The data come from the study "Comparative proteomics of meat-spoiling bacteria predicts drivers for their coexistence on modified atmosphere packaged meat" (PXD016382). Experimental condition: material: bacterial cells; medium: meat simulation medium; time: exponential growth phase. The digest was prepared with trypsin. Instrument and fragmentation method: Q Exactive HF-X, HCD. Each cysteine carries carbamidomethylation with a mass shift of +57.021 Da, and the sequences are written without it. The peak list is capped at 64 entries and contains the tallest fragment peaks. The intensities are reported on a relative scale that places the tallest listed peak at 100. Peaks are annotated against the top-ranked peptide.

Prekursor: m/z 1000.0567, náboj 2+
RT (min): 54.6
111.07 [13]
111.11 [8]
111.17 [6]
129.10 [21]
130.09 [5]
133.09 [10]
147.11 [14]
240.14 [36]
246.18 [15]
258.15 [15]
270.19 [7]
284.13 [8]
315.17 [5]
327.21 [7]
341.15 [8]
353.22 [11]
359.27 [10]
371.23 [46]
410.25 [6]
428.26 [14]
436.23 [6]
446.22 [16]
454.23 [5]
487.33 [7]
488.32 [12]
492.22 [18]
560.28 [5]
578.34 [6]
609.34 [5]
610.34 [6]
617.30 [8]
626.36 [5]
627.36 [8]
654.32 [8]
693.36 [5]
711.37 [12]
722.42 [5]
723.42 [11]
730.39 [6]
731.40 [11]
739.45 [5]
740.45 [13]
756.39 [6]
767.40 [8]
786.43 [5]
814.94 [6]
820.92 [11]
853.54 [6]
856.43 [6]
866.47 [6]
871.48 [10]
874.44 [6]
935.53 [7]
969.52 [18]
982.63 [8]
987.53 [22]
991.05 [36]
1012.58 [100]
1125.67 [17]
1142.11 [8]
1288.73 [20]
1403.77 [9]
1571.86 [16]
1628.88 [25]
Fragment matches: 147.11 (y1), 246.18 (y2), 359.27 (y3), 731.40 (y6), 1012.58 (y9), 1125.67 (y10), 1288.73 (y11), 1403.77 (y12), 1571.86 (y14), 786.43 (y14(2+)), 1628.88 (y15), 814.94 (y15(2+)), 871.48 (y16(2+)), 935.53 (y17(2+)), 258.15 (b2), 371.23 (b3), 428.26 (b4), 711.37 (b7), 874.44 (b8), 987.53 (b9), 756.39 (b14(2+)), 820.92 (b15(2+)), 129.10 (y1-H2O), 130.09 (y1-NH3), 240.14 (b2-H2O), 353.22 (b3-H2O), 410.25 (b4-H2O), 578.34 (b6-H2O), 693.36 (b7-H2O), 856.43 (b8-H2O), 969.52 (b9-H2O), 991.05 (p-H2O(2+)), 284.13 (internal-PAD), 341.15 (internal-GPAD), 560.28 (internal-PADYI), 654.32 (internal-PALNEE)
Call: EKIGPADYIPALNEELVK (99%)
Modified residues: none
Molecular formula: C91H147N21O29
Precursor error: +15.7 ppm
Bond coverage: 13 of 17
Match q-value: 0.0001
Precursor neutral mass: 1998.099 Da